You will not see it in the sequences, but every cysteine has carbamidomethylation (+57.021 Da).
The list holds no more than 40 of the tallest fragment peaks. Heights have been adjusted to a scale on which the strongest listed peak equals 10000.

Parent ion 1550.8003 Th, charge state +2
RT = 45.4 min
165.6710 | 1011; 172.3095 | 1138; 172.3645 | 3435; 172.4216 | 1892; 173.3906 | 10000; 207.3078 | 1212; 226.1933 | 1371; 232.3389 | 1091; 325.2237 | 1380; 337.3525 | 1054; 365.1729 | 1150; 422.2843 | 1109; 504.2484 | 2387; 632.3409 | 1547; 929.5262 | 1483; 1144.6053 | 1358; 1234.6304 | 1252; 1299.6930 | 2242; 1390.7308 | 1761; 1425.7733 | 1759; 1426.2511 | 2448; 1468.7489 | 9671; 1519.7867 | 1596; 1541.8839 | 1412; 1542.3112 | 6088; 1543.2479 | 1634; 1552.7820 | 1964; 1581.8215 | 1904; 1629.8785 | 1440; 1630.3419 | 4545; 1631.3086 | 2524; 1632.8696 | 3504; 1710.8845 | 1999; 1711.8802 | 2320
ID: YSGPVKPSLSQFVELPFTSTSAEFNVLR
Confidence: very likely, 90%
Modifications: none
Theoretical neutral mass: 3099.5917 Da
Mass error: -1.8 ppm
Bond coverage: 8 of 27
From protein: Periplasmic oligopeptide-binding protein (oppA, A0A0D8FXN5)
Cleavage: one end was not made by the enzyme
Assignments: 325.22 (internal PVK), 504.25 (b5), 632.34 (b6), 929.53 (b9), 1144.61 (b11), 1390.73 (b13), 1425.77 (y26(2+)), 1468.75 (y13), 1519.79 (b14), 1542.31 (precursor-NH3(2+)), 1581.82 (y14), 1632.87 (b15), 1710.88 (y15), 1711.88 (b16-H2O)

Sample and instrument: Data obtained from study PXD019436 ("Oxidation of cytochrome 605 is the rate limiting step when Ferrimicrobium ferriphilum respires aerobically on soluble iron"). Organism: Ferrimicrobium acidiphilum DSM 19497. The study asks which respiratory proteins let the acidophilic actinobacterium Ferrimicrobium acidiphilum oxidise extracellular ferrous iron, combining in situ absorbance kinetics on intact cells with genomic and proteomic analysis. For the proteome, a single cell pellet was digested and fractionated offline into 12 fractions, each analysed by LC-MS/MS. Peptides were produced with trypsin as the protease. Acquisition: HCD on Orbitrap Fusion.